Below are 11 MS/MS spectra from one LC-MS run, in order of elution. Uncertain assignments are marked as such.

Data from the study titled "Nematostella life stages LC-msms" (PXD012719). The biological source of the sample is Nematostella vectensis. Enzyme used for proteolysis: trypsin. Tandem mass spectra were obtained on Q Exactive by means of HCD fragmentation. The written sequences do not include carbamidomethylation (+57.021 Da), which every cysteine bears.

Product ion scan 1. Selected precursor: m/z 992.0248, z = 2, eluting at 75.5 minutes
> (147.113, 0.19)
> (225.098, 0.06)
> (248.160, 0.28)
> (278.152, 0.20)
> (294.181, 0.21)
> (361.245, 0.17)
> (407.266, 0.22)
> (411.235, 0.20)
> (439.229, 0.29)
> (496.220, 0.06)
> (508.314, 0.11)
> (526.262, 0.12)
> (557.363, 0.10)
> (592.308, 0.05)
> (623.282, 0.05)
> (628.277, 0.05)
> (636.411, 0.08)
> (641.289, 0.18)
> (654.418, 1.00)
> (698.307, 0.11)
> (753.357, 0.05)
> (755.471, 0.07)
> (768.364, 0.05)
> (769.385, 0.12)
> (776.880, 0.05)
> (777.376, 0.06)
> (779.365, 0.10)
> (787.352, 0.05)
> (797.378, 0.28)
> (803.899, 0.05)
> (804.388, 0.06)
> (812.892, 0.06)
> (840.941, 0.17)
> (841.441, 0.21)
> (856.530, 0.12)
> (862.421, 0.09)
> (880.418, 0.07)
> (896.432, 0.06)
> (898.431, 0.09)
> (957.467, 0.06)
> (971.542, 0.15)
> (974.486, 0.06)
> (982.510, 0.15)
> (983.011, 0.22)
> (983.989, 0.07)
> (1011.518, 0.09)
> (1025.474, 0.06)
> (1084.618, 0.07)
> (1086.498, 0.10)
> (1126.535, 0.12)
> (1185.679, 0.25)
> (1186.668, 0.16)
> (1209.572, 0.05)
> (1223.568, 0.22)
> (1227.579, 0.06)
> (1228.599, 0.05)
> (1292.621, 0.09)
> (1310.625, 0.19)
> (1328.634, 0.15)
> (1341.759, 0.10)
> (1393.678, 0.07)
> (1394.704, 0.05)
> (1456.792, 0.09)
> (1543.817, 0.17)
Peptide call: TSLHSDGVTIDTTPPVITK with an M+1 precursor, almost certain, 99%
Measured neutral mass: 1982.035 Da (M+1 peak)
Identified fragments: y1 147.113; internal HS 225.098; y2 248.160; internal PPV 294.181; y3 361.245; internal PPVI 407.266; a4 411.235; b4 439.229; internal PPVIT 508.314; b5 526.262; y5 557.363; b6-H2O 623.282; y6-H2O 636.411; b6 641.289; y6 654.418; b7 698.307; y7 755.471; a8 769.385; b8-H2O 779.365; b8 797.378; y16++ 840.941; y16++ 13C 841.441; b9-H2O 880.418; b9 898.431; y9 971.542; parent-H2O++ 982.510; parent-NH3++ 983.011; b10 1011.518; y10 1084.618; b11 1126.535; y11 1185.679; b12-H2O 1209.572; b12 1227.579; b13-H2O 1310.625; b13 1328.634; y13 1341.759; y14 1456.792; y15 1543.817

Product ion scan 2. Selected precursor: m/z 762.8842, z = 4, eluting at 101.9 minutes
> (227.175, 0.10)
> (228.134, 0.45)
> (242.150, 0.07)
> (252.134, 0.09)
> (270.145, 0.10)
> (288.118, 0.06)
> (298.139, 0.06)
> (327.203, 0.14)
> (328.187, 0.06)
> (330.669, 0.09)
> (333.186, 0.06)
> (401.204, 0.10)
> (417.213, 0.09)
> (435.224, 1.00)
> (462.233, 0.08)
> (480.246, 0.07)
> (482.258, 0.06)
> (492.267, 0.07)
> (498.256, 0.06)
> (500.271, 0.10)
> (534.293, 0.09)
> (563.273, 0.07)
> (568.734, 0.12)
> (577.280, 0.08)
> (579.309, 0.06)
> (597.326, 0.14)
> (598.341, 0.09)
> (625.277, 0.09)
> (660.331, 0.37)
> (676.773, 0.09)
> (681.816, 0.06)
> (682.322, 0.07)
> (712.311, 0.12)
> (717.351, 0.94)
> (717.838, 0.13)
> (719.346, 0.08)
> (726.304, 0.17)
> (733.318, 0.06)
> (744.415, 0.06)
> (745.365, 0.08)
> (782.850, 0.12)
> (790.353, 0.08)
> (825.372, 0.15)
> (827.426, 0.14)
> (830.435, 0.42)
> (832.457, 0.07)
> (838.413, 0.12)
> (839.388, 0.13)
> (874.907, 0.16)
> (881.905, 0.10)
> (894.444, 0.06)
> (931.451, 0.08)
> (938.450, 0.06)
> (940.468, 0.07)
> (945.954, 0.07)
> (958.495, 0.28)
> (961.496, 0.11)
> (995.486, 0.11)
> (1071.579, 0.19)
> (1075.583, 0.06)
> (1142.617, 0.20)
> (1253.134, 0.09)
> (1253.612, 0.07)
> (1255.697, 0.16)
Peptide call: NIVSEPIEEHDDYHILALQLGPTEASR with an M+2 precursor, highly likely, 90%
Measured neutral mass: 3047.508 Da (M+2 peak)
Identified fragments: internal IL 227.175; b2 228.134; internal LQ 242.150; internal EAS 288.118; b3 327.203; y6++ 330.669; y3 333.186; y4 462.233; y5 563.273; y6 660.331; y7 717.351; y14-H2O++ 744.415; y8 830.435; y25+++ 940.468; y9 958.495; y10 1071.579; y11 1142.617; y12 1255.697

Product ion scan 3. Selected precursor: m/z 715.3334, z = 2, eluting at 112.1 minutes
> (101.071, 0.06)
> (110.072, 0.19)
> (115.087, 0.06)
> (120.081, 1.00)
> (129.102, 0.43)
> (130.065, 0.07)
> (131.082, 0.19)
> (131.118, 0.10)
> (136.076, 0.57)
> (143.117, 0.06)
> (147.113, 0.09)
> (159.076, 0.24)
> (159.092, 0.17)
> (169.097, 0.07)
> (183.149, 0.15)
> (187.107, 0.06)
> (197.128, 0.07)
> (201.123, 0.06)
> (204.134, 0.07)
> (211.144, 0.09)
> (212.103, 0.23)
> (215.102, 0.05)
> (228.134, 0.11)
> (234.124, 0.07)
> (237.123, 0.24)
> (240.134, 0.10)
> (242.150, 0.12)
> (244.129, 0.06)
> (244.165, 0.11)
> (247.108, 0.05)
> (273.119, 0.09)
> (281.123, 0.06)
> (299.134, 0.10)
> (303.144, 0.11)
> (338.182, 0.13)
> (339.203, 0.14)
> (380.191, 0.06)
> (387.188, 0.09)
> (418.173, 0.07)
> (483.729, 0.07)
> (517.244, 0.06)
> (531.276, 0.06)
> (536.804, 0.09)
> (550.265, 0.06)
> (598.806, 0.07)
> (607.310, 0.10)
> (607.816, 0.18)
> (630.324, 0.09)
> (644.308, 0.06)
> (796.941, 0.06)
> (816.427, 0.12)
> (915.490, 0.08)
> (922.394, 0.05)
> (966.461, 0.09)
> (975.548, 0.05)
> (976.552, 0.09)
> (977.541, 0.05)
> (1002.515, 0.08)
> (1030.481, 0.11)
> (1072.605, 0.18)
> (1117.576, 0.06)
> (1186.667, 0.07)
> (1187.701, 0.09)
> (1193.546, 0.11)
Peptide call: TGIDVDKWDYFA, about even, 45%
Measured neutral mass: 1428.652 Da
Identified fragments: F immonium 120.081; a2 131.082; Y immonium 136.076; b2 159.076; W immonium 159.092; y2 237.123; a3 244.165; b4 387.188; b9 1030.481; b10 1193.546

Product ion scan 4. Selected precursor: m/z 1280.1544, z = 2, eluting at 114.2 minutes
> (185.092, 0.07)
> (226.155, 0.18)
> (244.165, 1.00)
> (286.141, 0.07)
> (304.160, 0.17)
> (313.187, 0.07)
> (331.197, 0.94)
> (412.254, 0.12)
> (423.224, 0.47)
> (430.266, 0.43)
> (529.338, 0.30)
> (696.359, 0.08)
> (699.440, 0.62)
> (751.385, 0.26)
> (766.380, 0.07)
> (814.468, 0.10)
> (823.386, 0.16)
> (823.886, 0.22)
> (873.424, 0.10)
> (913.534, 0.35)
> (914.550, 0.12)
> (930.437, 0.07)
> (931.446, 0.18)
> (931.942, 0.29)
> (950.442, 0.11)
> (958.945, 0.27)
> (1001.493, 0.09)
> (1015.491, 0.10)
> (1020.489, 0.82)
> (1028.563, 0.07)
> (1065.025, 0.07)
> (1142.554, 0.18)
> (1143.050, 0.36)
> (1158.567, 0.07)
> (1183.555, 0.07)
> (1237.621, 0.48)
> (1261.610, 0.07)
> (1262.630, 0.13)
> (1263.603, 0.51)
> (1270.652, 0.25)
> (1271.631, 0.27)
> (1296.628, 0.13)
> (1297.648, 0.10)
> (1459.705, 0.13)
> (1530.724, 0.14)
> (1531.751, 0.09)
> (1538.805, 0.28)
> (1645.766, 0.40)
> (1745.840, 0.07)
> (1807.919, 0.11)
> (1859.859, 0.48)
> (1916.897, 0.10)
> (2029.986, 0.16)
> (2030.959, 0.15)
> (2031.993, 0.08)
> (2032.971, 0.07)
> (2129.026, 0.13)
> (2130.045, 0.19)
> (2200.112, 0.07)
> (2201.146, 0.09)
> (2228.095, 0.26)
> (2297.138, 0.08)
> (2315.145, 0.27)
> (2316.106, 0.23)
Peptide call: FAGATFRPGDYLYADVDGIVVSPK with an M+1 precursor, almost certain, 99%
Measured neutral mass: 2558.294 Da (M+1 peak)
Identified fragments: internal SP 185.092; y2-H2O 226.155; y2 244.165; internal ADV 286.141; y3-H2O 313.187; y3 331.197; y4-H2O 412.254; y4 430.266; y5 529.338; y7 699.440; b7 751.385; y8 814.468; b15++ 823.386; b15++ 13C 823.886; y9 913.534; b17++ 930.437; b18-NH3++ 950.442; b18++ 958.945; b19++ 1015.491; b10 1020.489; y10 1028.563; b20++ 1065.025; b11 1183.555; parent-H2O++ 1270.652; b12 1296.628; b13 1459.705; b14 1530.724; y14 1538.805; b15 1645.766; y17 1807.919; b17 1859.859; b18 1916.897; b19 2029.986; b20 2129.026; b20 13C 2130.045; a21 2200.112; b21 2228.095; b22-H2O 2297.138; b22 2315.145

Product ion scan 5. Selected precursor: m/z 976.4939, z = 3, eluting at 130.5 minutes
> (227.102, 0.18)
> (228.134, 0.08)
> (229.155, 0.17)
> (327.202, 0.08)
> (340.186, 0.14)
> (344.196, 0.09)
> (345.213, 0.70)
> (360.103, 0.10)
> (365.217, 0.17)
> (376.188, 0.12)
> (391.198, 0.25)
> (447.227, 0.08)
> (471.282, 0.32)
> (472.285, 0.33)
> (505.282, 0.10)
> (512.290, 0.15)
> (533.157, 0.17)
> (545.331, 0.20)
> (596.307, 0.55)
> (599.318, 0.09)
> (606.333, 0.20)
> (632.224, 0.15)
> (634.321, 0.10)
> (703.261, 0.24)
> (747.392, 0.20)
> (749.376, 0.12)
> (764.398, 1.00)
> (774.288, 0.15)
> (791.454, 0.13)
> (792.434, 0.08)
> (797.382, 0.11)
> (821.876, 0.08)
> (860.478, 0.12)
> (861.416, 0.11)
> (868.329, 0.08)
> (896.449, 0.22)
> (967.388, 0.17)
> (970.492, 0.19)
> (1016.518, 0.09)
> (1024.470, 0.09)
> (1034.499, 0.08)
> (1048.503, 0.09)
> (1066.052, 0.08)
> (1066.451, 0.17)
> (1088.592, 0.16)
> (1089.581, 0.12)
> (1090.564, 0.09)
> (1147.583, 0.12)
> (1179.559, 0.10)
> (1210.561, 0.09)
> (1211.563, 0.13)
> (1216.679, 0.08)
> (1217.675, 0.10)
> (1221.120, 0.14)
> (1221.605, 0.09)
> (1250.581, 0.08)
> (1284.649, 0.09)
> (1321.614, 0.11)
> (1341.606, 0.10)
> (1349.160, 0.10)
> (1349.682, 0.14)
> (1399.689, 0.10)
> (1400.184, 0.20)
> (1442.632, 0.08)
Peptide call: KTEGAFYVWEEQ(deam)ELKDLLSDSLPTK, highly likely, 85%
Measured neutral mass: 2926.460 Da
Identified fragments: y3-H2O 327.202; y3 345.213; y5 545.331; b6 634.321; y7 747.392; b7 797.382; y8 860.478; b8 896.449; parent-H2O+++ 970.492; y17++ 1016.518; b17++ 1034.499; y18++ 1066.052; y10 1088.592; y19++ 1147.583; b10 1211.563; y11 1216.679; y11 13C 1217.675; y20++ 1221.120; y23++ 1349.682; y24++ 1400.184

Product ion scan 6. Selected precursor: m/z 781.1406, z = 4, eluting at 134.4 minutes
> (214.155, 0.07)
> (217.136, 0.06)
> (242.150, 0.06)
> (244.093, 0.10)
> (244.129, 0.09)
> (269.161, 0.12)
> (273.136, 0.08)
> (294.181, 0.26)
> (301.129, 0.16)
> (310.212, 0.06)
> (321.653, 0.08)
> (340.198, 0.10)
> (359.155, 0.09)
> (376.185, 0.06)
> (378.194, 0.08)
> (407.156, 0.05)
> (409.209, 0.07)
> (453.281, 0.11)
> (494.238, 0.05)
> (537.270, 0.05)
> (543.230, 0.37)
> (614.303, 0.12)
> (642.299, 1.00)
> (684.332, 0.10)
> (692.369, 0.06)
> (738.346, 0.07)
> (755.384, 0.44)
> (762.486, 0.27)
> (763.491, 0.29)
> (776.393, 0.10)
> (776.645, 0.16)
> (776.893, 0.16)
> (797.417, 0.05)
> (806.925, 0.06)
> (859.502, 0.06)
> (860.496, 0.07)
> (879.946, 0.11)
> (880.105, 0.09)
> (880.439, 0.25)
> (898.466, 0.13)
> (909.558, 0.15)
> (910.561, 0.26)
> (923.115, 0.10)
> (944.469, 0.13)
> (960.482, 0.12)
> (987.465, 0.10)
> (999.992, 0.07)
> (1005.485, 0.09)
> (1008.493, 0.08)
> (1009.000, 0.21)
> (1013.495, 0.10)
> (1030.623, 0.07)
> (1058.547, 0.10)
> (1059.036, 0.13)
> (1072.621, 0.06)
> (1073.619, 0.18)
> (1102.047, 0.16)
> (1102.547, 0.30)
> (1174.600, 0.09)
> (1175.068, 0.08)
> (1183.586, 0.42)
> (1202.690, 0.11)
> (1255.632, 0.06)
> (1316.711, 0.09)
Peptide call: HYAGNVIYSVEEFLDKNKDTLFQDFK with an M+1 precursor, almost certain, 99%
Measured neutral mass: 3120.533 Da (M+1 peak)
Identified fragments: internal QD 244.093; internal DK 244.129; a2 273.136; y2 294.181; b2 301.129; b6++ 321.653; internal FLD 376.185; b7++ 378.194; y3 409.209; b9-H2O++ 494.238; y4 537.270; b5 543.230; a6 614.303; b6 642.299; y5 684.332; y11++ 692.369; b7 755.384; parent-H2O++++ 776.393; parent-H2O++++ 13C 776.645; parent-H2O++++ 13C2 776.893; y6 797.417; y14++ 879.946; y7 898.466; y15++ 944.469; b9-H2O 987.465; y16-H2O++ 999.992; b9 1005.485; y16++ 1009.000; y8 1013.495; y18++ 1102.047; y18++ 13C 1102.547; y19-NH3++ 1175.068; y19++ 1183.586; y10 1255.632

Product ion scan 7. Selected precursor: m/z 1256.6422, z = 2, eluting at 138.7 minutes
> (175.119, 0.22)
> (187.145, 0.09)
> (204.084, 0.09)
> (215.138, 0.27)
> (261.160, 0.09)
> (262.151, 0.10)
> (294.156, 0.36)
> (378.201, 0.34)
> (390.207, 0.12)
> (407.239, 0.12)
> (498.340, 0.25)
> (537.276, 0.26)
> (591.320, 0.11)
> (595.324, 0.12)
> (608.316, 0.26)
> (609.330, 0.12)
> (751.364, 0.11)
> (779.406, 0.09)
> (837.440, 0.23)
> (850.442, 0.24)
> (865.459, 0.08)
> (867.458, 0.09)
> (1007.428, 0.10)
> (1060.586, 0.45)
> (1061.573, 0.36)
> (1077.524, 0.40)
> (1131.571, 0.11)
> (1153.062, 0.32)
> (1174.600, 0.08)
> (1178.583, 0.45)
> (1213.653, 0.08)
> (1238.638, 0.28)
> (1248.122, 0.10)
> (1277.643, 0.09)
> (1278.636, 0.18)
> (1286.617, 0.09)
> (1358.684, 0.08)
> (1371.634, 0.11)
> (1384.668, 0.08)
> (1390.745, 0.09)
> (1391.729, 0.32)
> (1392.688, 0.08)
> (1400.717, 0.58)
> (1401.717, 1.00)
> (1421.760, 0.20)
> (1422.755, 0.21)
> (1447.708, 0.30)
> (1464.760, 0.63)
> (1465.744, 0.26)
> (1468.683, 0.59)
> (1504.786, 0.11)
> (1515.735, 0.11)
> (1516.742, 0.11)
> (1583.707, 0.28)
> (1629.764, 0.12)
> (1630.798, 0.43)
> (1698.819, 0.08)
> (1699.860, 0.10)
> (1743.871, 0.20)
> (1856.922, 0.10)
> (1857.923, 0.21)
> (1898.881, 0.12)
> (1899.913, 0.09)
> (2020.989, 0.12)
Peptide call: TLYLYNLNDPENPIELAFQSR with an M+2 precursor, highly likely, 90% / TLYLYN(deam)LNDPENPIELAFQSR with an M+1 precursor, less likely, 5%
Measured neutral mass: 2511.270 Da (M+2 peak)
Identified fragments for the first candidate: y1 175.119; a2 187.145; b2 215.138; y2 262.151; b3 378.201; y3 390.207; y4 537.276; y5 608.316; b6-NH3 751.364; y7 850.442; y9 1060.586; y10 1174.600; y11-NH3 1286.617; y12 1400.717; y12 13C 1401.717; y13 1515.735; y13 13C 1516.742; y14 1629.764; y16 1856.922; y16 13C 1857.923

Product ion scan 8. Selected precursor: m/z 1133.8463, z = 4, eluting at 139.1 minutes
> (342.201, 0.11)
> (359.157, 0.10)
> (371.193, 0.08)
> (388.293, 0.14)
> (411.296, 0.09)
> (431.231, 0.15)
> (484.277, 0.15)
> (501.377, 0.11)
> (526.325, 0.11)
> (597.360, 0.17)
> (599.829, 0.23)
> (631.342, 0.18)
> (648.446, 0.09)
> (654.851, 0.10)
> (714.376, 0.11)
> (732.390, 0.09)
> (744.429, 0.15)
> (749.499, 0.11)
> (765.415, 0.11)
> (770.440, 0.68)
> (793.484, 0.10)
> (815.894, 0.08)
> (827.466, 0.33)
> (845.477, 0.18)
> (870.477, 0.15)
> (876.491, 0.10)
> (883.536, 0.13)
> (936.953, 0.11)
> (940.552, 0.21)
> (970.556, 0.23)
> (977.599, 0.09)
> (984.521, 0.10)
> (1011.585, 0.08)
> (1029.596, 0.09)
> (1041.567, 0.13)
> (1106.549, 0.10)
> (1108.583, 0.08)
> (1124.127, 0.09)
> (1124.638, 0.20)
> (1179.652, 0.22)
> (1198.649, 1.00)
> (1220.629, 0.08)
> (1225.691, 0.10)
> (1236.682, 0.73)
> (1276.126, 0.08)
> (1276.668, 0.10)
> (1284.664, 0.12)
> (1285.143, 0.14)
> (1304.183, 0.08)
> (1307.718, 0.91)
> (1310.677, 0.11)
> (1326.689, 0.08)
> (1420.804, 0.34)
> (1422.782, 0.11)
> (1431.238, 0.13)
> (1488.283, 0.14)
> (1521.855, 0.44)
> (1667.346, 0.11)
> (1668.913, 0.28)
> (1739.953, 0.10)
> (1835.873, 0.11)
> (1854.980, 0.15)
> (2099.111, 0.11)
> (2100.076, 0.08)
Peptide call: QLVSYLELMEHSEALELLKPDEPPVITEQPMSLPVQEGLK with an M+2 precursor, about even, 45% / Q(deam)LVSYLELMEHSEALELLKPDEPPVITEQPMSLPVQEGLK with an M+1 precursor, about even, 40%
Measured neutral mass: 4531.356 Da (M+2 peak)
Identified fragments for the first candidate: internal TEQ 359.157; y11++ 599.829; y12-H2O++ 654.851; y7 770.440; b14++ 815.894; y8 883.536; b16++ 936.953; y9 970.556; y11 1198.649; b22-NH3++ 1276.126; b22++ 1284.664; b25++ 1431.238

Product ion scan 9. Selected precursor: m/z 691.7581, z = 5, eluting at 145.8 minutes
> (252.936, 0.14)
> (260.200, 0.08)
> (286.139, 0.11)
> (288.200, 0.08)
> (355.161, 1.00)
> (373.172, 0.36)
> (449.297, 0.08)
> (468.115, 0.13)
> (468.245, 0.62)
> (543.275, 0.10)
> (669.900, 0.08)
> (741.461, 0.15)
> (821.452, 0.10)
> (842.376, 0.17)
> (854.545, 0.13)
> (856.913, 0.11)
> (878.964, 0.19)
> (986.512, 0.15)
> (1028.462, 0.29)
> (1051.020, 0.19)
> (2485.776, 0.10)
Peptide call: VHGNSEAFWILVEDVDSEIILHHEYFLLK with an M+2 precursor, about even, 60%
Measured neutral mass: 3453.754 Da (M+2 peak)
Identified fragments: y2 260.200; y13++ 821.452; b8 842.376; y14++ 878.964; b9 1028.462

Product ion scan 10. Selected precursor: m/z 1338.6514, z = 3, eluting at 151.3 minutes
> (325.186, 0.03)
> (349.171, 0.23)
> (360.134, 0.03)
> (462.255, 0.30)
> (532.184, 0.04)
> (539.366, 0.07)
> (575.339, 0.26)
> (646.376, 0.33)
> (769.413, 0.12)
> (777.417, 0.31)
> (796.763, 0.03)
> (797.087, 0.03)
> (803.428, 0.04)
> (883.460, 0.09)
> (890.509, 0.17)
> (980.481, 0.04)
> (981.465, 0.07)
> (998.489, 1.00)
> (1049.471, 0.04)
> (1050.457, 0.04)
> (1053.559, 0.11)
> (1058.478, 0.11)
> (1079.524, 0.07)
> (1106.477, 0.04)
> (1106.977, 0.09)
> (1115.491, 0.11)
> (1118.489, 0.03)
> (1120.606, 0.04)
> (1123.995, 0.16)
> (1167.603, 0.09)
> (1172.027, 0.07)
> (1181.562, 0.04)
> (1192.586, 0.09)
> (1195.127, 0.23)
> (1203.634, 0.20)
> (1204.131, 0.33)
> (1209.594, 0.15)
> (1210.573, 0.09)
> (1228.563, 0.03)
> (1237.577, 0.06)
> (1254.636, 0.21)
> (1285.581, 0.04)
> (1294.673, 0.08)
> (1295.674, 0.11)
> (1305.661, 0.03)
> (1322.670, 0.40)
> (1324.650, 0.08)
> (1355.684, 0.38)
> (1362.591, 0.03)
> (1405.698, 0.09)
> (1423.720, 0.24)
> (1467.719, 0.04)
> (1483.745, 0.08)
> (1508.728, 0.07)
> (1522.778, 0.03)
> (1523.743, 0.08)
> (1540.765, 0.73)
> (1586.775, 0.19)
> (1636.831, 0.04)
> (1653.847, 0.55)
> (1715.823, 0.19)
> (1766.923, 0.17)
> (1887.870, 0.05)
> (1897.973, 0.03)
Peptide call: LGVLRDDNDPNLTYEGDNNMILGQTSNYLMALLDSK with an M+1 precursor, almost certain, 98%
Measured neutral mass: 4012.932 Da (M+1 peak)
Identified fragments: internal PNL 325.186; y3 349.171; internal NNM 360.134; y4 462.255; b5 539.366; y5 575.339; y6 646.376; b7 769.413; y7 777.417; b8 883.460; b9-H2O 980.481; b9-NH3 981.465; b9 998.489; b19-H2O++ 1049.471; y9 1053.559; b19++ 1058.478; b20-NH3++ 1115.491; b20++ 1123.995; y10 1167.603; b21-NH3++ 1172.027; b11 1209.594; b22-NH3++ 1228.563; y11 1254.636; a12 1294.673; a12 13C 1295.674; b12 1322.670; y12 1355.684; b13-H2O 1405.698; b13 1423.720; y13 1483.745; y14-NH3 1523.743; y14 1540.765; b14 1586.775; y15-NH3 1636.831; y15 1653.847; b15 1715.823; y16 1766.923; b17 1887.870; y17 1897.973

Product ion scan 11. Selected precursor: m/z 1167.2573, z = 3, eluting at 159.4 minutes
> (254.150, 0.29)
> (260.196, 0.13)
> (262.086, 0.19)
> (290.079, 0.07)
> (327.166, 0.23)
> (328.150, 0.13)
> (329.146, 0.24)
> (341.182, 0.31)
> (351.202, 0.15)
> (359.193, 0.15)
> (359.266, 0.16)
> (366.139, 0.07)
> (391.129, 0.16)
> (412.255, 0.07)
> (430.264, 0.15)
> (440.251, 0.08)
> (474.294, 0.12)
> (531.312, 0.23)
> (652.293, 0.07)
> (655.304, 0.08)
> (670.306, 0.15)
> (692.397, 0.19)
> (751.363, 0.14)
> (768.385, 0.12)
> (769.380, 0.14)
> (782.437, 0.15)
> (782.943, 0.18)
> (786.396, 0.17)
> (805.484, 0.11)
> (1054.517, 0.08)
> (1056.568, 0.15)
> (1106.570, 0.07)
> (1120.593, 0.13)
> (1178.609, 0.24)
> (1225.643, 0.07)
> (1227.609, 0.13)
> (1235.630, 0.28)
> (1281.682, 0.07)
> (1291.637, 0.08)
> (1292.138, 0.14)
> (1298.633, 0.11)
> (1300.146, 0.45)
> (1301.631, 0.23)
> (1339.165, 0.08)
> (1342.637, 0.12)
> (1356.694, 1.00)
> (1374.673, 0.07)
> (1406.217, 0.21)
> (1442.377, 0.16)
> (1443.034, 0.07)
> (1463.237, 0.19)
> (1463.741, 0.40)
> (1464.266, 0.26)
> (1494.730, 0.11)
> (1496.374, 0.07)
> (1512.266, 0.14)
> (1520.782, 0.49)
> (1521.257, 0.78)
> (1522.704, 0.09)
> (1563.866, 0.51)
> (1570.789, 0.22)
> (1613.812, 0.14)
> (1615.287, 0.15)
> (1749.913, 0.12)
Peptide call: LSASVDNVLEDDELTFADPLKEYQLFADVLK with an M+2 precursor, almost certain, 99%
Measured neutral mass: 3498.750 Da (M+2 peak)
Identified fragments: b3-H2O 254.150; y2 260.196; internal VDN 329.146; b4-H2O 341.182; b4 359.193; y3 359.266; b5-H2O 440.251; y4 474.294; b7-NH3 670.306; y6 692.397; b8-H2O 768.385; b8-NH3 769.380; y13++ 782.437; y13++ 13C 782.943; b8 786.396; y7 805.484; y19++ 1120.593; y10 1225.643; y21++ 1235.630; y22-NH3++ 1291.637; y22-NH3++ 13C 1292.138; y22++ 1300.146; y23++ 1356.694; y24++ 1406.217; y25++ 1463.237; y25++ 13C 1463.741; y26-NH3++ 1512.266; y13 1563.866; y28++ 1613.812; y15 1749.913